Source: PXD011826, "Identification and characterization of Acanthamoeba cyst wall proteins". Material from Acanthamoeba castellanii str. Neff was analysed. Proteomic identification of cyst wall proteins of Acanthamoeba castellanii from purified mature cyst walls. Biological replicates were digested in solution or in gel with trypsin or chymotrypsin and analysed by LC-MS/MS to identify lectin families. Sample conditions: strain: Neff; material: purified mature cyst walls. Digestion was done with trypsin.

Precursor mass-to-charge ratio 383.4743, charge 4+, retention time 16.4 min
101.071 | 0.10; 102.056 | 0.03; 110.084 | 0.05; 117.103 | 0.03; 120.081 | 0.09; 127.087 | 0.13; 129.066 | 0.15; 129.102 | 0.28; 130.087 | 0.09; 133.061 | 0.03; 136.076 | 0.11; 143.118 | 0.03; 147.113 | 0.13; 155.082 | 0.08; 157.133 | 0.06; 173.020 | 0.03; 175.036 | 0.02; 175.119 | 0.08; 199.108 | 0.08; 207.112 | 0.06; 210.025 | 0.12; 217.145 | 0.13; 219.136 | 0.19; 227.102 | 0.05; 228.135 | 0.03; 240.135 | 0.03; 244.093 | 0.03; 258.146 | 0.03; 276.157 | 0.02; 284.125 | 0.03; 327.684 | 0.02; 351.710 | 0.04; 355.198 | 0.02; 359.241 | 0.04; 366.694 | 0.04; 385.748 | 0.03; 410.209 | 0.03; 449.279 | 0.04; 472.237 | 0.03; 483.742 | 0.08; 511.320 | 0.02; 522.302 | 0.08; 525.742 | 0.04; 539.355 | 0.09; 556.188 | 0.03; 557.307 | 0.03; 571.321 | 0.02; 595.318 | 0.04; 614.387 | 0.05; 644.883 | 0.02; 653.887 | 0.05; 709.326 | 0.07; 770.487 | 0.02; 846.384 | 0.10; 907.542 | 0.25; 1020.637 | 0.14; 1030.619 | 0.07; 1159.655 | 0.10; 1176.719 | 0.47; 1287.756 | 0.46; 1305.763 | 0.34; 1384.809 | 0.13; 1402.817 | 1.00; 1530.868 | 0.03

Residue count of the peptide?
Residues: 14.

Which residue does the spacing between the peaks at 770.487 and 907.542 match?
A difference of 137.055 is observed; it matches histidine (H), residue mass 137.059.

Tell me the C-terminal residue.
The residue is lysine (K).

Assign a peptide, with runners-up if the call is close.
{"AGPEGVIHRPKLEK": "99%"}

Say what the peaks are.
1402.817 y12
1176.719 y10
1287.756 y11-H2O
1305.763 y11
129.102 y1-H2O
907.542 y7
129.066 b2
1020.637 y8
1384.809 y12-H2O
147.113 y1
127.087 internal GP-CO
101.071 a2
130.087 y1-NH3
155.082 internal GP
199.108 internal PE-CO
227.102 internal PE
614.387 y5
102.056 immonium E
1530.868 p
385.748 y6++
258.146 y2-H2O
284.125 internal GPE
770.487 y6
276.157 y2

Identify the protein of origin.
Uncharacterized protein (ACA1_296050, L8HLH1), residues 298 to 311.